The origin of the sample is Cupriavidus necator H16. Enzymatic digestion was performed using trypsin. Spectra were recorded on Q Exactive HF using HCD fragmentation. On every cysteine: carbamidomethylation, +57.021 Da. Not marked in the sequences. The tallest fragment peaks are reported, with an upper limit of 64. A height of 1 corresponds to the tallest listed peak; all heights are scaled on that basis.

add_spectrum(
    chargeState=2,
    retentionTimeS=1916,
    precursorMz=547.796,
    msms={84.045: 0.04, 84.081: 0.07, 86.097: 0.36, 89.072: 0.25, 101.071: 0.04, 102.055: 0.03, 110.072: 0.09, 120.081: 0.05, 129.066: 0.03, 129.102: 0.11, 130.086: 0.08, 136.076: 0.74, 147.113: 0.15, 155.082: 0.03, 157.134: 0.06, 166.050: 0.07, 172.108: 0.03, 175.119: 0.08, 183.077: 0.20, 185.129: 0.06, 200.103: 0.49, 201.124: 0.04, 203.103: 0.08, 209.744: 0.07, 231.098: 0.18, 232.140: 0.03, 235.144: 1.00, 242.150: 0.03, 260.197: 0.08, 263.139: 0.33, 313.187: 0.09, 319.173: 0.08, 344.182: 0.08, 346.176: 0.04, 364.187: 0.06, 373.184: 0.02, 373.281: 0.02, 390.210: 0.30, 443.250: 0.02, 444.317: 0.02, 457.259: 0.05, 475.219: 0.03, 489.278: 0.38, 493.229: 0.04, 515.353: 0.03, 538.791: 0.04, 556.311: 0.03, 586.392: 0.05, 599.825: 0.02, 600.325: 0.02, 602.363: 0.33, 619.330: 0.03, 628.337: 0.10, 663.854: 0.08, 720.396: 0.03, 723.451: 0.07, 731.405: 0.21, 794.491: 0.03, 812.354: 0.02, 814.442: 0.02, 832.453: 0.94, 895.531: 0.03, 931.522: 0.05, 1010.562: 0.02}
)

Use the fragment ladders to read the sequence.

At charge 2+, a precursor m/z of 547.796 gives a neutral mass of 1093.577 Da.

Reading the y ions from the C-terminus, with water plus a proton (19.018) as the start:
y1 175.119: +156.101 = R
y2 232.140: +57.021 = G
y3 319.173: +87.033 = S
y4 390.210: +71.037 = A
y5 489.278: +99.068 = V
y6 602.363: +113.085 = L/I
y7 731.405: +129.042 = E
y8 832.453: +101.048 = T
y9 931.522: +99.069 = V
Step from the last y ion to MH+: 163.06 = Y

From a start of one proton (1.007), the b ions read from the N-terminal end:
b2 263.139: +262.132 = a gap that fits V + Y (order open)
b3 364.187: +101.048 = T
b4 493.229: +129.042 = E

This spectrum was matched to YVTELVASGR, which has a computed mass of 1093.577 Da. The mass differences alone cannot distinguish L from I.

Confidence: confident
Marked peaks:
235.144 a_2+
832.453 y_8+
136.076 imm(Y)
489.278 y_5+
86.097 imm(L/I)
602.363 y_6+
263.139 b_2+
390.210 y_4+
731.405 y_7+
231.098 int TE
344.182 int TEL
203.103 int TE-CO
175.119 y_1+
319.173 y_3+
364.187 b_3+
931.522 y_9+
457.259 y_9-H2O++
493.229 b_4+
538.791 p-H2O++
84.045 imm(E-H2O)
346.176 b_3-H2O+
201.124 int VT
475.219 b_4-H2O+
232.140 y_2+
102.055 imm(E)
443.250 int VTEL
373.184 y_4-NH3+
814.442 y_8-H2O+